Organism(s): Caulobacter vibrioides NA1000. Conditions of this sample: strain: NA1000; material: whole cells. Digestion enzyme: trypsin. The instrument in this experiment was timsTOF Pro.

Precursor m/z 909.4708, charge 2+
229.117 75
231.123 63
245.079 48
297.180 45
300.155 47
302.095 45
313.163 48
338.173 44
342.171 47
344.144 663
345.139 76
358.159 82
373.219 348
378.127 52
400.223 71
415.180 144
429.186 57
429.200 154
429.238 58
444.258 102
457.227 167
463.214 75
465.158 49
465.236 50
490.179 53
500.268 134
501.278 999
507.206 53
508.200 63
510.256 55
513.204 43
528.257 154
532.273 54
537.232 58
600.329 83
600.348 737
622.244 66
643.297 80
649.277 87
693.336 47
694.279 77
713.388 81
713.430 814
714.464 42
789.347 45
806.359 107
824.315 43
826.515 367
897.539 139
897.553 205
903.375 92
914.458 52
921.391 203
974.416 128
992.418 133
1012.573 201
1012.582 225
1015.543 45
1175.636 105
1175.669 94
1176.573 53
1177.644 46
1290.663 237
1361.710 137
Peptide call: VEDLADYDAIIVGAPTR (99%)
Molecular formula: C80H128N20O28
Calculated mass: 1816.9207 Da
Explained intensity: 75%
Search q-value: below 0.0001
From protein: NAD(P)H dehydrogenase (quinone) (CCNA_00833, B8H1H5)
Observed mass: 1816.927 Da
Peaks accounted for: 501.278 (y5); 713.430 (y7); 600.348 (y6); 344.144 (b3); 826.515 (y8); 373.219 (y3); 1290.663 (y12); 1012.582 (y10); 897.553 (y9); 921.391 (b8); 457.227 (b4); 528.257 (b5); 429.200 (internal EDLA); 415.180 (internal DLAD); 1361.710 (y13); 500.268 (a5); 992.418 (b9); 974.416 (b9-H2O); 806.359 (b7); 1175.636 (y11); 444.258 (y4); 903.375 (b8-H2O); 358.159 (internal EDL); 643.297 (b6); 229.117 (b2); 429.238 (a4); 510.256 (b5-H2O); 245.079 (internal ED); 300.155 (internal DLA)